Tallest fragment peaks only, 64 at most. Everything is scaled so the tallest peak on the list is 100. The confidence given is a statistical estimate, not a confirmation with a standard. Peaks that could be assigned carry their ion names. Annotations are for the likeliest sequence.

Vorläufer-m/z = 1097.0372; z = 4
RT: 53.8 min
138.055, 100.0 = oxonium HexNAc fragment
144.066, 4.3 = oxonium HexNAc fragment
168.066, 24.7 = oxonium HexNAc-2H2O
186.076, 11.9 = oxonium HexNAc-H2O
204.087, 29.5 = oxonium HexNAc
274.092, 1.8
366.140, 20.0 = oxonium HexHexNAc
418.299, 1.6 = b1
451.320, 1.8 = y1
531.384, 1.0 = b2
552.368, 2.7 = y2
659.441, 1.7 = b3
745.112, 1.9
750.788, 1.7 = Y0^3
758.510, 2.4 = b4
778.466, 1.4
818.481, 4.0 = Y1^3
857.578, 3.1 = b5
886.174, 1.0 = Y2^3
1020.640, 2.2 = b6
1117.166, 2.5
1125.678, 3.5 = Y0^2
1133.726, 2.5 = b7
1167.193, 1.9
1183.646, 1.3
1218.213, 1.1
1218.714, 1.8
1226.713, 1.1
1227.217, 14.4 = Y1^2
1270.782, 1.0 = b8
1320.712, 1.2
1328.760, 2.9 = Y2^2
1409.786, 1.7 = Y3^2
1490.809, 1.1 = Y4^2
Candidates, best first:
#1 [TMTpro]-LLQVVYLHSNNITK[TMTpro] with an N-glycan of about 2134 Da, composition not settled, taking the precursor as the M+1 isotope peak	good, 90%
Neutral mass: 4384.120 Da

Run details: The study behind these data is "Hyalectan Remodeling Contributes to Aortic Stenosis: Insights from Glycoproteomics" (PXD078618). The sample under study is from Homo sapiens. Sample details: material: aortic valve leaflet; extract: guanidine HCl extract, glycopeptide enriched (HILIC-Z); multiplexed groups: control valve, noncalcified and calcified regions of diseased valve, pooled reference. The proteins had been digested by trypsin. Fragmentation: HCD; instrument: Orbitrap Ascend.